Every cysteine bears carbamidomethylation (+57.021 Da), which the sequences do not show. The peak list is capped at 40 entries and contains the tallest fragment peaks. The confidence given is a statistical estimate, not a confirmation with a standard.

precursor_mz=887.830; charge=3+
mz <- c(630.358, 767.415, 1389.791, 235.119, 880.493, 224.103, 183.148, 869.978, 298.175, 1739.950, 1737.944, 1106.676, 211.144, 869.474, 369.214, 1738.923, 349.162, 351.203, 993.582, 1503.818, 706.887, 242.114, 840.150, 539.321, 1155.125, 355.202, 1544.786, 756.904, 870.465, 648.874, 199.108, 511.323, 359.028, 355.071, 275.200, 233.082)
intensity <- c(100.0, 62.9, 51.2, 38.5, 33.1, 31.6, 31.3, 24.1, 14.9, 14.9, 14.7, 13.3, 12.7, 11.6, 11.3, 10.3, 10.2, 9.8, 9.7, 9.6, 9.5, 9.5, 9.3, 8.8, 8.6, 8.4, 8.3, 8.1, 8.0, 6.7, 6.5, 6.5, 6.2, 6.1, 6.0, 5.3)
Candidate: (carb)-TPLSALGLKPHNPADILLHPTGVTR
Conf.: highly likely
Modifications: carbamylation on the N-terminus; Chemical formula: C119H197N35O34; Theoretical neutral mass: 2660.4762 Da; Bond coverage: 10 of 24; Measured neutral mass: 2660.468 Da; Order not fixed by the main ion series: T1-P2, S4-K9, P10-H11, P13-D15, P20-R25
Marked peaks: 630.358 (y6) | 767.415 (y7) | 1389.791 (y13) | 235.119 (internal PH) | 880.493 (y8) | 224.103 (b2-H2O) | 183.148 (internal PL-CO) | 869.978 (y16++ isotope) | 298.175 (internal PLS) | 1737.944 (y16) | 1106.676 (y10) | 211.144 (internal PL) | 869.474 (y16++) | 369.214 (internal PLSA) | 349.162 (internal PHN) | 993.582 (y9) | 1503.818 (y14) | 242.114 (b2) | 539.321 (internal PLSALG) | 355.202 (b3) | 199.108 (internal PT)

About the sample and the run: The sample was obtained from Homo sapiens. Experimental condition: material: lung tissue; clinical group: adjacent non-tumor lung; method: label-free LC-MS/MS, Q Exactive, basic reversed-phase fractionation; fraction: bRPLC fraction 11. Fragmentation used: HCD.